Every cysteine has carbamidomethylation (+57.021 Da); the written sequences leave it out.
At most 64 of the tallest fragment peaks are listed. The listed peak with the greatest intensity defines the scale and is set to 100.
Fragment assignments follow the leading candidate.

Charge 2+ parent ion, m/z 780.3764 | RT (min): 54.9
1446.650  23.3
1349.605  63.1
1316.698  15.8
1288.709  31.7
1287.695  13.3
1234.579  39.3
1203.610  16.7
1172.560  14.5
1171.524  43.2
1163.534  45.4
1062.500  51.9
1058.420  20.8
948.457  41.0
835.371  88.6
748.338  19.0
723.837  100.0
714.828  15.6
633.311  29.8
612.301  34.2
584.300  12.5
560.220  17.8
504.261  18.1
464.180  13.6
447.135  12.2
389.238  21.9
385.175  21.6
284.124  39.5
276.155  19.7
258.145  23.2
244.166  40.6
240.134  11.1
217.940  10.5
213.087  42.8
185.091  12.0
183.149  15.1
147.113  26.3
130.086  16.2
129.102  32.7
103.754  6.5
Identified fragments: y1 +K (147.113) | y2 +E (276.155) | y3 +I (389.238) | y4 +D (504.261) | y5 +E (633.311) | y6 +D (748.338) | y7 +S (835.371) | y8 +L (948.457) | y9 +N (1062.500) | y10 +T (1163.534) | y11 +A (1234.579) | y12 +D (1349.605) | y13 +P (1446.650) | y13^2 (723.837) | b6 (612.301) | b11 (1171.524) | y1-18 (129.102) | y1-17 (130.086) | y2-18 (258.145) | y13-18^2 (714.828) | a2 (183.149) | int PD-28 (185.091) | int PD (213.087) | int PDA (284.124) | int PDAT (385.175) | int SDED (447.135)
Best candidate: IPDATNLSDEDIEK 99%
PTMs: none
Elemental formula: C65H106N16O28
Monoisotopic mass: 1558.7362 Da
Mass error: +1.3 ppm
Intensity explained: 80%
Backbone bonds with an ion: 13 of 13
Protein match: Protein kinase domain-containing protein (TGME49_321650, S8F8L2)
Residues: 1185-1198
Neutral mass: 1558.738 Da

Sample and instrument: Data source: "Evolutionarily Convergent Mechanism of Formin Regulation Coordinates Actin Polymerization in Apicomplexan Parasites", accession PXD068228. The origin of the sample is Toxoplasma gondii ME49. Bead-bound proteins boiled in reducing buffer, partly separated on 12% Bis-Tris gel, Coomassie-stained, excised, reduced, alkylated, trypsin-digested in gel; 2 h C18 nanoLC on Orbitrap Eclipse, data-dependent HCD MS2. Recorded for this sample: strain: ME49; extract: in-gel tryptic digest. The sample was digested using trypsin. Measurements were performed with Orbitrap Eclipse as the instrument.